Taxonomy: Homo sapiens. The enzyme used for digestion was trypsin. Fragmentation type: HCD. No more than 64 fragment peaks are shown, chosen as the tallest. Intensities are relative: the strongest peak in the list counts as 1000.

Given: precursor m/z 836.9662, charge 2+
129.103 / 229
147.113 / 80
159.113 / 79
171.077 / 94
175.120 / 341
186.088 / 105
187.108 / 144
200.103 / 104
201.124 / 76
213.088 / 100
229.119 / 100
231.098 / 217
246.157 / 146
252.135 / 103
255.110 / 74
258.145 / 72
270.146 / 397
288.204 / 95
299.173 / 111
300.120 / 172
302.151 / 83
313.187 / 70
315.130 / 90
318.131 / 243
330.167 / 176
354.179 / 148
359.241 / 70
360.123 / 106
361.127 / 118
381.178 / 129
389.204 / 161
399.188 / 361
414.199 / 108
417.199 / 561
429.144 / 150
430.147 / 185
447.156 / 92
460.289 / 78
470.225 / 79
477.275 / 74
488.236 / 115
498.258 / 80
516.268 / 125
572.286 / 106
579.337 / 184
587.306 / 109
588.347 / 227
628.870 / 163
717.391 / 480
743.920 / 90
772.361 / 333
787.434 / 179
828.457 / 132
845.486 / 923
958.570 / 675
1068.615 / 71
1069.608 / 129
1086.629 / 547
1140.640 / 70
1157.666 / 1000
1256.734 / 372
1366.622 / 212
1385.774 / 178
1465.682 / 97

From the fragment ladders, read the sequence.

The precursor is at m/z 836.9662, its charge is 2+, and its neutral mass is 1671.918 Da.

y series, read from the C-terminus, beginning at water plus a proton (19.018):
y1 175.120: +156.102 = R
y2 246.157: +71.037 = A
y3 359.241: +113.084 = L/I
y4 460.289: +101.048 = T
y5 588.347: +128.058 = Q
y6 717.391: +129.044 = E
y7 845.486: +128.095 = K
y8 958.570: +113.084 = L/I
y9 1086.629: +128.059 = Q
y10 1157.666: +71.037 = A
y11 1256.734: +99.068 = V
y12 1385.774: +129.040 = E
Last y -> MH+ (whole peptide): 287.15 = a gap that may be M + R (this step gives no order)

Take a proton (1.007) as the start and read the b series from the N-terminus:
b2 187.108: +186.101 = a gap that may be S + V (this step gives no order)
b4 417.199: +230.091 = a gap that may be E + T, or M + V (this step gives no order)
b5 516.268: +99.069 = V
b6 587.306: +71.038 = A

Given the precursor mass, the b ion at 187.108 and the y ion at 1385.774 break bonds that are 101.05 apart: T

These singly charged ions give only part of the sequence: <gap 186.101>TEVAQLKEQTLAR. Read L as L or I.

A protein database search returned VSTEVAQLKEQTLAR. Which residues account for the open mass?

- VS: calculated 186.100, observed 186.101
The peptide's calculated mass is 1671.916 Da.

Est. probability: 99%
Fragment annotation: 175.120 y1+ | 246.157 y2+ | 359.241 y3+ | 460.289 y4+ | 588.347 y5+ | 717.391 y6+ | 845.486 y7+ | 958.570 y8+ | 1086.629 y9+ | 1157.666 y10+ | 579.337 y10++ | 1256.734 y11+ | 628.870 y11++ | 1385.774 y12+ | 743.920 y13++ | 787.434 y14++ | 187.108 b2+ | 417.199 b4+ | 516.268 b5+ | 587.306 b6+ | 1068.615 y9-H2O+ | 1069.608 y9-NH3+ | 1140.640 y10-NH3+ | 270.146 b3-H2O+ | 399.188 b4-H2O+ | 498.258 b5-H2O+ | 159.113 a2+ | 389.204 a4+ | 200.103 int(AQ) | 201.124 int(EV-CO) | 213.088 int(TE-H2O) | 229.119 int(EV) | 231.098 int(TE) | 258.145 int(KE) | 299.173 int(VAQ) | 300.120 int(STE-H2O) | 313.187 int(AQL) | 318.131 int(STE) | 330.167 int(TEV)